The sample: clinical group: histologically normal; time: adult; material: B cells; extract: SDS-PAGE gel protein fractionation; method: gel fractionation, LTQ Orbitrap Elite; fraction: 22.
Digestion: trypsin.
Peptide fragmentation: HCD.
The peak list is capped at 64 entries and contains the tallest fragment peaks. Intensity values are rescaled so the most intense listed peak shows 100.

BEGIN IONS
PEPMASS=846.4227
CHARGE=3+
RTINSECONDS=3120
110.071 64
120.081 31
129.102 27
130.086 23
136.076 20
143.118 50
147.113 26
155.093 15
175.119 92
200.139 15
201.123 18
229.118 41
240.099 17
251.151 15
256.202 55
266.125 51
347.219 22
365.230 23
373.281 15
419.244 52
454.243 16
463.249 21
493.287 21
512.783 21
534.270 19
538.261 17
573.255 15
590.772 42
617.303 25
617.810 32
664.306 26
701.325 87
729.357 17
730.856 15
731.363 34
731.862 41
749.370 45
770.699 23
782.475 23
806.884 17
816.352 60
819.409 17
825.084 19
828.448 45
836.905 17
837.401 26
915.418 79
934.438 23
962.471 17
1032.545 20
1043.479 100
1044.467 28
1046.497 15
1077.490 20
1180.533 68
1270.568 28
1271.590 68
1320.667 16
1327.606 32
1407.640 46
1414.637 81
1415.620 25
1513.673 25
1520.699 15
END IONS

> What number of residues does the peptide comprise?
21 residues in total.

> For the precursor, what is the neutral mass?
2536.246 Da, obtained as 3 × (m/z − 1.00728).

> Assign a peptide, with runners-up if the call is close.
1. KVHQLAM(ox)TVVSFHQVDYTFDR	0.99

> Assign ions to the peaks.
110.071 -> imm(H), 120.081 -> imm(F), 136.076 -> imm(Y), 175.119 -> y1, 201.123 -> internal TV, 266.125 -> internal HQ, 347.219 -> b3-H2O, 365.230 -> b3, 454.243 -> b8-H2O 2+, 463.249 -> b8 2+, 493.287 -> b4, 512.783 -> b9 2+, 538.261 -> y4, 590.772 -> y9 2+, 664.306 -> y10 2+, 701.325 -> y5, 770.699 -> y19 3+, 806.884 -> y13 2+, 816.352 -> y6, 915.418 -> y7, 1043.479 -> y8, 1180.533 -> y9, 1327.606 -> y10, 1414.637 -> y11